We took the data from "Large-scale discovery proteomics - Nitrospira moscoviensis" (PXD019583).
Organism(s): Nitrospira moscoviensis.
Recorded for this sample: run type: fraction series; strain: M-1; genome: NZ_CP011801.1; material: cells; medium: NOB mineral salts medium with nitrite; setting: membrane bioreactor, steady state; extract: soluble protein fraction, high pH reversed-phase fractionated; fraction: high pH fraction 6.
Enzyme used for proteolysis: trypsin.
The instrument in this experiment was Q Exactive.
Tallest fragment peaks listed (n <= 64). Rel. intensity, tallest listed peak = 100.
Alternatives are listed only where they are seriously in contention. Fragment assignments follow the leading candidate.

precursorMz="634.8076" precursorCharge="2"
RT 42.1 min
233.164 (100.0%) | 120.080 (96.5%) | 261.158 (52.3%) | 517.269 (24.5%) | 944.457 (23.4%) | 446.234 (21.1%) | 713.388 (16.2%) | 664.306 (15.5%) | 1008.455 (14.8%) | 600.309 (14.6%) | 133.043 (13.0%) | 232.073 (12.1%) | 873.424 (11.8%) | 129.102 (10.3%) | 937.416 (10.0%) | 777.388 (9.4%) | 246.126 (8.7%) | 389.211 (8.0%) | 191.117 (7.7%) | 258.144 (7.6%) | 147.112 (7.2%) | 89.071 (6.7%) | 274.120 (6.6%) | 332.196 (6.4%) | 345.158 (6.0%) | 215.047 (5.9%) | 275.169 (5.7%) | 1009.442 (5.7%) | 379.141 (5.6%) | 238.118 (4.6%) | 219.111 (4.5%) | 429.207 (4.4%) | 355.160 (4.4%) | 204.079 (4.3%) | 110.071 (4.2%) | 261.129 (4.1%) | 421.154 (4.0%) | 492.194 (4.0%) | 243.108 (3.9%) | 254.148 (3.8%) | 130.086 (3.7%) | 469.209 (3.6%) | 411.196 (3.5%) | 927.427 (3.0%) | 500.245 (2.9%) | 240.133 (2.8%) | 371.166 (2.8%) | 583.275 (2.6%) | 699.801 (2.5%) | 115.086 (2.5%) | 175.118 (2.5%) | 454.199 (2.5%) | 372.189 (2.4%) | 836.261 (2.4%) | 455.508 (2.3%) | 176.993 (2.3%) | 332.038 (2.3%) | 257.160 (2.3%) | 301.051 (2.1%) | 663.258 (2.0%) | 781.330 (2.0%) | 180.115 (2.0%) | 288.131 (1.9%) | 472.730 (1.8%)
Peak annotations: 120.080 is imm(F), 129.102 is y1-H2O, 130.086 is y1-NH3, 133.043 is imm(C(cam)), 147.112 is y1, 191.117 is internal-FA-CO, 204.079 is internal-AC(cam)-CO, 219.111 is internal-FA, 232.073 is internal-AC(cam), 233.164 is a2, 243.108 is internal-NQ, 246.126 is internal-C(cam)L-CO, 257.160 is y2-H2O, 258.144 is y2-NH3, 261.158 is b2, 274.120 is internal-C(cam)L, 275.169 is y2, 332.196 is b3, 345.158 is internal-AC(cam)L, 371.166 is internal-AGNQ, 372.189 is y3-NH3, 379.141 is internal-FAC(cam), 389.211 is y3, 421.154 is internal-C(cam)LM(ox), 429.207 is y4-NH3, 446.234 is y4, 469.209 is y8++, 492.194 is internal-AC(cam)LM(ox), 500.245 is y5-NH3, 517.269 is y5, 600.309 is y6-CH4SO, 664.306 is y6, 713.388 is y7-CH4SO, 777.388 is y7, 873.424 is y8-CH4SO, 937.416 is y8, 944.457 is y9-CH4SO, 1008.455 is y9
Hits:
  LFAC(cam)LM(ox)AGNQK (near certain)
Elemental formula: C54H89N15O16S2; Matched intensity: 87%; Bond coverage: 9 of 10; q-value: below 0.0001; Protein match: Nitroreductase (NITMOv2_0027, A0A0K2G684); Residues: 69-79